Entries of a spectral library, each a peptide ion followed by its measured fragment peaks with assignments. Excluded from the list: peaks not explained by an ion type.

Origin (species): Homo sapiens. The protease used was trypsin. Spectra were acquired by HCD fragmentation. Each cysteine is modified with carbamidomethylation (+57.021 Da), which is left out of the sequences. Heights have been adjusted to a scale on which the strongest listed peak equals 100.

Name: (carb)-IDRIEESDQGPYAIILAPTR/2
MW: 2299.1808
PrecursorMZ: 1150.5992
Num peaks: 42
129.102 4 a1+
157.098 3 b1+
175.119 11 y1+
356.193 23 y3-NH3+
373.219 19 y3+
411.199 8 b3-NH3+
427.229 6 y4-NH3+
428.224 8 b3+
444.256 14 y4+
524.283 7 b4-NH3+
541.311 2 b4+
557.340 10 y5+
642.299 3 b11++
653.327 3 b5-NH3+
670.351 9 b5+
670.425 8 y6+
723.825 4 b12++
759.351 4 b13++
782.370 3 b6-NH3+
783.510 3 y7+
799.394 10 b6+
854.545 4 y8+
886.433 2 b7+
984.428 10 b8-NH3+
1001.453 43 b8+
1006.534 3 y18-NH3++
1015.039 34 y18++
1114.663 7 y10+
1129.507 3 b9+
1141.595 8 prec-H2O++
1142.085 100 prec-NH3++
1171.684 11 y11+
1186.532 8 b10+
1282.723 8 y12-NH3+
1299.741 41 y12+
1414.778 5 y13+
1501.801 14 y14+
1517.696 3 b13+
1630.845 9 y15+
1759.877 6 y16+
1872.976 5 y17+
1927.974 4 b17+
Estimated confidence: confident

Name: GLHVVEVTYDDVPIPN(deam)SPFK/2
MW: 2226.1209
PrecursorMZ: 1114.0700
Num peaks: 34
110.072 46 immonium H
120.081 22 immonium F
129.102 22 y1-H2O+
130.087 4 y1-NH3+
136.075 19 immonium Y
147.113 14 y1+
167.081 4 int SP-H2O
169.133 4 int VP-CO
171.112 4 b2+
183.149 10 int PI-CO
185.092 9 int SP
197.128 8 int VP
209.140 9 int HV-CO
211.144 8 int PI
213.087 4 int PN(deam)
217.134 11 int PF-CO
237.136 13 int HV
245.129 7 int PF
290.161 29 b3-H2O+
294.182 14 y2+
308.171 100 b3+
332.159 4 int SPF
379.245 12 a4+
391.234 34 y3+
407.240 44 b4+
460.254 4 y4-H2O+
478.264 49 y4+
506.309 21 b5+
635.352 25 b6+
672.336 23 y6-H2O+
690.344 77 y6+
734.419 16 b7+
835.466 4 b8+
900.477 21 y8+
Estimated confidence: confident

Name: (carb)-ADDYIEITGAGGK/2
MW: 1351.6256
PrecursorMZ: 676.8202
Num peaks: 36
129.102 18 y1-H2O+
130.086 8 y1-NH3+
136.076 63 immonium Y
141.066 5 int TG-H2O
147.113 10 y1+
159.076 7 int TG
187.144 22 int IT-CO
203.066 7 int DD-CO
204.134 17 y2+
215.139 19 int IT
230.077 28 b2+
231.061 9 int DD
243.134 15 int IE
251.103 16 int DY-CO
261.156 50 y3+
279.097 5 int DY
317.110 15 a3+
326.171 6 int EIT-H2O
332.193 26 y4+
344.181 6 int EIT
345.104 100 b3+
389.214 62 y5+
394.124 13 int DDY
480.172 15 a4+
490.262 80 y6+
508.167 44 b4+
585.331 6 y7-H2O+
603.346 48 y7+
621.249 14 b5+
714.376 21 y8-H2O+
732.388 94 y8+
750.293 15 b6+
845.472 60 y9+
863.381 5 b7+
1003.444 7 b9-H2O+
1008.536 15 y10+
Estimated confidence: confident